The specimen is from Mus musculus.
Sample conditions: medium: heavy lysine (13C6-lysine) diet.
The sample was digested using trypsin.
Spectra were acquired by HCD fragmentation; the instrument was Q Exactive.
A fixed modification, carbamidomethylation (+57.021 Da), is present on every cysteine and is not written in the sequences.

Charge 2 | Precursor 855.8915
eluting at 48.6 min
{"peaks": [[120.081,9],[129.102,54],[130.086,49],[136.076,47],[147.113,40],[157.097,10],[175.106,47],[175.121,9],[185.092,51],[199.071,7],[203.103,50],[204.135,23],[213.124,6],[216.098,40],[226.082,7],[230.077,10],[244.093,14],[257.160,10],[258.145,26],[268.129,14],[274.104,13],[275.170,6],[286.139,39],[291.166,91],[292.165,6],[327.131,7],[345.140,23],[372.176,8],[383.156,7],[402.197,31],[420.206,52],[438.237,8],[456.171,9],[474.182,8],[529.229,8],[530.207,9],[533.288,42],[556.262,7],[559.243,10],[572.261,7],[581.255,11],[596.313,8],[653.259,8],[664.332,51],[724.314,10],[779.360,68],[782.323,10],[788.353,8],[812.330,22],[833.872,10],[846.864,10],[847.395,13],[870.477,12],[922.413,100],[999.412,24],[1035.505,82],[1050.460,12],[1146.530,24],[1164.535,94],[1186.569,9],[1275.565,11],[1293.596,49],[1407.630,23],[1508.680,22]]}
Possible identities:
1) TTTNEELE[Methyl]DMLESGK (0.90)
Mods: methylation on E8
Intensity explained: 76%
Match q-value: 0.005
Neutral mass: 1709.768 Da
Order not fixed by the main ion series: none
Peak labels: 922.413 = y8+, 1164.535 = y10+, 291.166 = y3+, 1035.505 = y9+, 779.360 = y7+, 129.102 = y1-H2O+, 420.206 = y4+, 185.092 = b2-H2O+, 664.332 = y6+, 203.103 = b2+, 130.086 = y1-NH3+, 1293.596 = y11+, 175.106 = a2+, 533.288 = y5+, 147.113 = y1+, 216.098 = internal TN, 286.139 = b3-H2O+, 402.197 = y4-H2O+, 1146.530 = y10-H2O+, 345.140 = internal TNE, 1407.630 = y12+, 204.135 = y2+, 1508.680 = y13+, 244.093 = internal NE, 274.104 = internal ESG, 1275.565 = y11-H2O+, 530.207 = b5-NH3+, 474.182 = internal TNEE, 529.229 = b5-H2O+, 372.176 = internal EEL, 226.082 = internal NE-H2O, 327.131 = internal TNE-H2O